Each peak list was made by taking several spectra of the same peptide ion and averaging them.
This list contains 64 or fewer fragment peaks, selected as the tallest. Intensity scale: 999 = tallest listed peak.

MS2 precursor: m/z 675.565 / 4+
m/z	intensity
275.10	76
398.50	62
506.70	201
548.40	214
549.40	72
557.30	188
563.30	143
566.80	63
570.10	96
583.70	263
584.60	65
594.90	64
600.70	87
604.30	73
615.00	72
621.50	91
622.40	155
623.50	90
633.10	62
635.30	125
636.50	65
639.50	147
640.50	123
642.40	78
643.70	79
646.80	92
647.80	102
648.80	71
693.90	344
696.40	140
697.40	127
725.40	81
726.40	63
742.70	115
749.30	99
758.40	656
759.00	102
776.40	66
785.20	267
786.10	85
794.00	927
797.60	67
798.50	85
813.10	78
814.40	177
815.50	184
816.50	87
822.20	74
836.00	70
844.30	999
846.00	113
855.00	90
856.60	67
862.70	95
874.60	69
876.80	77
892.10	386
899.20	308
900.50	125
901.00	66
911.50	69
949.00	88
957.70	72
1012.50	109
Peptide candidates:
* HEIEIYNLTAEGENIC[+57.0215]ANGSHEAK 90%
Modifications: carbamidomethylation on C16 | Chemical formula: C113H175N33O42S | Calculated monoisotopic mass: 2698.2293 Da | Bond coverage: 6 of 23 | Residues the ladder does not order: H1-I5, Y6-N7, G12-K24
What each peak is: 506.70 is b(8)^2, 604.30 is b(5)-H2O, 622.40 is b(5), 693.90 is y(13)^2, 758.40 is y(14)^2, 794.00 is y(15)^2, 798.50 is b(14)-H2O^2, 844.30 is y(16)^2, 855.00 is y(23)^3 or b(15)-H2O^2, 892.10 is y(17)-H2O^2, 899.20 is b(7), 901.00 is y(17)^2, 1012.50 is b(8)

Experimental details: The sample analysed here came from Schizosaccharomyces pombe. Fragmentation mode: CID. Expect fragment mass errors of up to 0.5 m/z.